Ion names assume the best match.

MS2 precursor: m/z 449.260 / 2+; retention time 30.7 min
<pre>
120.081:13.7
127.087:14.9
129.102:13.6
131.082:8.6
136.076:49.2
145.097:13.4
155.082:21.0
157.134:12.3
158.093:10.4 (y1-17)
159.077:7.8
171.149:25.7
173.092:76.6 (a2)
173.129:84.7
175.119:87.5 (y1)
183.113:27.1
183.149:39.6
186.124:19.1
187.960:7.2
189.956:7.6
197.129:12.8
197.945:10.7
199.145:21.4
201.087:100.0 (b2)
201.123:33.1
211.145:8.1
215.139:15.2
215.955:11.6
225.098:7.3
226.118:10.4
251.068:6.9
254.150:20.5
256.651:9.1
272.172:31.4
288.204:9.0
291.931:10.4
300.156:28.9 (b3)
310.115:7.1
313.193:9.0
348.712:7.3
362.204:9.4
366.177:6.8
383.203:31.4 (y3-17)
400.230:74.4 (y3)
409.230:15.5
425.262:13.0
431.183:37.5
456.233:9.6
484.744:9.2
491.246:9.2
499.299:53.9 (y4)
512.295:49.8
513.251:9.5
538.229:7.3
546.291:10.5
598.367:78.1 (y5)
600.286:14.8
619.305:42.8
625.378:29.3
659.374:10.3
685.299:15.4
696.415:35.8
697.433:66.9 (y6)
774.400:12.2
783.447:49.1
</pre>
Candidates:
1. AEVVVPQR (99%)
Elemental formula: C39H68N12O12 | Cleavages seen: 5 of 7 | Protein: Diphosphomevalonate decarboxylase (PTSG_09366, F2UMF1) | Location: 227-234 | Neutral mass: 896.505 Da | Order taken from the database: A1-E2, P6-Q7
Apparently also in the isolation window: LSALSHLR, charge 2, m/z 448.77; its peaks: b2 = 201.123, y2 = 288.204, y3 = 425.262, y4 = 512.295, y5 = 625.378, y6 = 696.415, y7 = 783.447

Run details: Proteolytic enzyme: trypsin.